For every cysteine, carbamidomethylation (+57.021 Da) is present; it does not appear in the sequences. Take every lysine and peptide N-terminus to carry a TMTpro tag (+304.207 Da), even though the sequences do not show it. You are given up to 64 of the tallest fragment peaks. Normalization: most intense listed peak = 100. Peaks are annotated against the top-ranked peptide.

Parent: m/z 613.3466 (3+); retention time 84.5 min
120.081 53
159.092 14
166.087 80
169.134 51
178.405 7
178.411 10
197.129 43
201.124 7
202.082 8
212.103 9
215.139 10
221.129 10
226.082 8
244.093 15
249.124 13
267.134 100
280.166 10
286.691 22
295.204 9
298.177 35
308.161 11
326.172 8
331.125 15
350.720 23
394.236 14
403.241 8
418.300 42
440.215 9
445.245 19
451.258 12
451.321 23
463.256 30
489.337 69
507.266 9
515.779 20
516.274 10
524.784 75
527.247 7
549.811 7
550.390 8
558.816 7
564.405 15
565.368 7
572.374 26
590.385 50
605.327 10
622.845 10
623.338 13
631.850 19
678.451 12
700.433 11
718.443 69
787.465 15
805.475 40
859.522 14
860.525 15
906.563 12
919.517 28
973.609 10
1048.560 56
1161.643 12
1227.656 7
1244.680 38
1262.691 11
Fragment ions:
- 120.081: immonium F
- 166.087: y1
- 169.134: int PV-CO
- 197.129: int PV
- 201.124: int VT
- 202.082: int SN
- 215.139: int IT
- 226.082: int NE-H2O
- 244.093: int NE
- 249.124: y2-H2O
- 267.134: y2
- 280.166: int PVT-H2O
- 298.177: int PVT
- 331.125: int SNE
- 418.300: b1
- 445.245: y4-H2O
- 463.256: y4
- 489.337: b2
- 572.374: b3-H2O
- 590.385: b3
- 700.433: b4-H2O
- 718.443: b4
- 787.465: b5-H2O
- 805.475: b5
- 919.517: b6
- 1048.560: b7
- 1161.643: b8
- 1244.680: b9-H2O
- 1262.691: b9
Match: LATQSNEITIPVTF
Confidence in the match: near certain
Mods: only the fixed ones
Calculated monoisotopic mass: 1837.0158 Da
Precursor mass error: +1.2 ppm
Backbone bonds with an ion: 12 of 13
Protein match: Heat shock protein beta-1 (HSPB1, P04792)
Residues: 172-185
Taxon: Homo sapiens
Measured neutral mass: 1837.018 Da
Stretches of unproven order: P11-V12

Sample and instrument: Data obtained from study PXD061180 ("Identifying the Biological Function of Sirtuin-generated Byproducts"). The sample material stems from Homo sapiens. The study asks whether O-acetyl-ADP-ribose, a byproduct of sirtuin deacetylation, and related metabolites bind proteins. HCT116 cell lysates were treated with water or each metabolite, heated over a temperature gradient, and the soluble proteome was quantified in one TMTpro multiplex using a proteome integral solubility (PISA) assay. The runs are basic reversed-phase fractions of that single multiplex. Peptides were produced with trypsin as the protease. The measurements used Orbitrap Fusion Lumos as the mass spectrometer and HCD for fragmentation.